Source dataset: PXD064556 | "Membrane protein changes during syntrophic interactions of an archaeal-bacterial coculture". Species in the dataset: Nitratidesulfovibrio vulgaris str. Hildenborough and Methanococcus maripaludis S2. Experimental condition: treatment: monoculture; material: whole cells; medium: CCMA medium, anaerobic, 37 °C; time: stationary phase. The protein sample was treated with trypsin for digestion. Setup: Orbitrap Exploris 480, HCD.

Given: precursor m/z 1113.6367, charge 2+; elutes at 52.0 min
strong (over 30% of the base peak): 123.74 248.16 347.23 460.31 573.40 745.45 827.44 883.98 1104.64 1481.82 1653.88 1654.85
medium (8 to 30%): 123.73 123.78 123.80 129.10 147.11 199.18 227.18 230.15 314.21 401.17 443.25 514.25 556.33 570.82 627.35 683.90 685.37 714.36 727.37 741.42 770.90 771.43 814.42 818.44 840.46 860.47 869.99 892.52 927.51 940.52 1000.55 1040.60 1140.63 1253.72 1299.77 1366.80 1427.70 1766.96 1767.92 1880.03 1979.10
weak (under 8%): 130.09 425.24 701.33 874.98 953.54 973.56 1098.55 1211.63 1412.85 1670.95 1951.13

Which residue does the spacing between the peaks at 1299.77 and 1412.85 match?
The distance between the peaks is 113.08, which fits the residue mass of leucine or isoleucine (L/I), 113.08.

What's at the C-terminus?
That is lysine (K).

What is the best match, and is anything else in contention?
IISEIEEIGRILDGDILVTK
Match probability: 99%

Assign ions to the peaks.
147.11: y1; 248.16: y2; 347.23: y3; 460.31: y4; 573.40: y5; 745.45: y7; 860.47: y8; 973.56: y9; 1299.77: y12; 1412.85: y13; 1670.95: y15; 892.52: y16^2; 1000.55: y18^2; 227.18: b2; 314.21: b3; 443.25: b4; 556.33: b5; 685.37: b6; 814.42: b7; 927.51: b8; 1140.63: b10; 570.82: b10^2; 1253.72: b11; 627.35: b11^2; 1366.80: b12; 683.90: b12^2; 1481.82: b13; 741.42: b13^2; 1653.88: b15; 827.44: b15^2; 1766.96: b16; 883.98: b16^2; 1880.03: b17; 940.52: b17^2; 1979.10: b18; 129.10: y1-18; 130.09: y1-17; 230.15: y2-18; 425.24: b4-18; 818.44: b15-18^2; 874.98: b16-18^2; 199.18: a2; 1104.64: parent-18^2; 401.17: internal LDGD

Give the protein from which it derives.
Phosphoenolpyruvate synthase (ppsA, Q6LY97, Methanococcus maripaludis), residues 354 to 373.

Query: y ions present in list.
y1, y2, y3, y4, y5, y7, y8, y9, y12, y13, y15, y16 and y18.